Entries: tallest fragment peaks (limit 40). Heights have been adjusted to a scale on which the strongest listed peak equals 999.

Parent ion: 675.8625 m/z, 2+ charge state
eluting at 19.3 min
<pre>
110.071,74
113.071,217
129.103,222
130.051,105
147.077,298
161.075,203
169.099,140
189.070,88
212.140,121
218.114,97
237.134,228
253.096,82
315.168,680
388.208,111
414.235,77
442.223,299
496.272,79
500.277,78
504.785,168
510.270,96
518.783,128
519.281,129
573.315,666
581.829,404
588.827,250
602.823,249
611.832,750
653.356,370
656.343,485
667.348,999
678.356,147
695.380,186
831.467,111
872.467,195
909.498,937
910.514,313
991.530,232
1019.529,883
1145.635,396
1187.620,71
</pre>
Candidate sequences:
* GMPRPRPPFPAQ | 0.99
PTMs: none | Molecular formula: C61H95N19O14S | Calculated monoisotopic mass: 1349.7027 Da | Error: +5.8 ppm | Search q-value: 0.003
Peak identities:
y1-NH3+ 130.051
y1+ 147.077
a2+ 161.075
int PA 169.099
b2+ 189.070
y2+ 218.114
y3+ 315.168
b7-NH3++ 388.208
b4+ 442.223
b9-NH3++ 510.270
b9++ 518.783
b9++ iso1 519.281
y10-NH3++ 573.315
y10++ 581.829
b11++ 602.823
y6+ 656.343
prec-NH3++ 667.348
b6-NH3+ 678.356
b6+ 695.380
b8-NH3+ 872.467
y8+ 909.498
b9-NH3+ 1019.529
y10-NH3+ 1145.635
b11-NH3+ 1187.620

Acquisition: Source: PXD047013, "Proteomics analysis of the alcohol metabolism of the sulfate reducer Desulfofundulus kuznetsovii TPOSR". Sampled organism(s): Desulfofundulus sp. TPOSR. Experimental condition: strain: TPOSR (DSM 110707); genome: GCF_011393055.1; material: cells; time: mid-exponential phase. The proteins underwent trypsin digestion. The peptide ions were fragmented by HCD; the mass spectrometer was Orbitrap Exploris 480.